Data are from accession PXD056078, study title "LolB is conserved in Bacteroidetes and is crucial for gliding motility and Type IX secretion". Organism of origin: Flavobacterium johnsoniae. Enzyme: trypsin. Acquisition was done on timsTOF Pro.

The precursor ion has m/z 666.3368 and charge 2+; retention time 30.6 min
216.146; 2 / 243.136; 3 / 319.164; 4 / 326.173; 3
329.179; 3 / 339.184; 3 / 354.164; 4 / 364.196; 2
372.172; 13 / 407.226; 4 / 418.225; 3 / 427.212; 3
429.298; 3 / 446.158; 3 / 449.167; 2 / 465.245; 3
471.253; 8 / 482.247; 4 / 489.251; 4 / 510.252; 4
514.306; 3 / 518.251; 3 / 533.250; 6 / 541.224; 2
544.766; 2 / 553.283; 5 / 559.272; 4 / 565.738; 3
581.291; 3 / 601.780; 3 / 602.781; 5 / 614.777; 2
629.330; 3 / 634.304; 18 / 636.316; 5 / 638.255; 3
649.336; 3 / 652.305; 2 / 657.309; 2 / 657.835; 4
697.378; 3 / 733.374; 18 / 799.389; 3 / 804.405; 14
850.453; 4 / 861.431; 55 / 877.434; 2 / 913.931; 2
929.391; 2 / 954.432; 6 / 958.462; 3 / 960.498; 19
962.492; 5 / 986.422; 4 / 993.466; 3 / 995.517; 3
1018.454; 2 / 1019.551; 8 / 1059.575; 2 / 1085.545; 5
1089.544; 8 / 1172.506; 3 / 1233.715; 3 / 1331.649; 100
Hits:
1) ELEVGAVTDVN[Deamidated]GK (high, 95%)
Chemical formula: C56H94N14O23; Share of listed intensity explained: 43%; Bonds covered: 9 of 12; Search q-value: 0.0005; Measured neutral mass: 1330.659 Da
Fragment ions:
216.146; 2 (unassigned) / 243.136; 3 (b2+) / 319.164; 4 (y3+) / 326.173; 3 (unassigned)
329.179; 3 (int. GAVT) / 339.184; 3 (unassigned) / 354.164; 4 (b3-H2O+) / 364.196; 2 (unassigned)
372.172; 13 (b3+) / 407.226; 4 (unassigned) / 418.225; 3 (y4+) / 427.212; 3 (unassigned)
429.298; 3 (unassigned) / 446.158; 3 (unassigned) / 449.167; 2 (unassigned) / 465.245; 3 (unassigned)
471.253; 8 (b4+) / 482.247; 4 (unassigned) / 489.251; 4 (unassigned) / 510.252; 4 (b5-H2O+)
514.306; 3 (unassigned) / 518.251; 3 (unassigned) / 533.250; 6 (y5+) / 541.224; 2 (unassigned)
544.766; 2 (unassigned) / 553.283; 5 (unassigned) / 559.272; 4 (unassigned) / 565.738; 3 (unassigned)
581.291; 3 (b6-H2O+) / 601.780; 3 (unassigned) / 602.781; 5 (unassigned) / 614.777; 2 (unassigned)
629.330; 3 (unassigned) / 634.304; 18 (y6+) / 636.316; 5 (unassigned) / 638.255; 3 (unassigned)
649.336; 3 (unassigned) / 652.305; 2 (unassigned) / 657.309; 2 (unassigned) / 657.835; 4 (precursor-NH3++)
697.378; 3 (unassigned) / 733.374; 18 (y7+) / 799.389; 3 (unassigned) / 804.405; 14 (y8+)
850.453; 4 (unassigned) / 861.431; 55 (y9+) / 877.434; 2 (unassigned) / 913.931; 2 (unassigned)
929.391; 2 (unassigned) / 954.432; 6 (unassigned) / 958.462; 3 (unassigned) / 960.498; 19 (y10+)
962.492; 5 (unassigned) / 986.422; 4 (unassigned) / 993.466; 3 (unassigned) / 995.517; 3 (b10-H2O+)
1018.454; 2 (unassigned) / 1019.551; 8 (unassigned) / 1059.575; 2 (unassigned) / 1085.545; 5 (unassigned)
1089.544; 8 (y11+) / 1172.506; 3 (unassigned) / 1233.715; 3 (unassigned) / 1331.649; 100 (unassigned)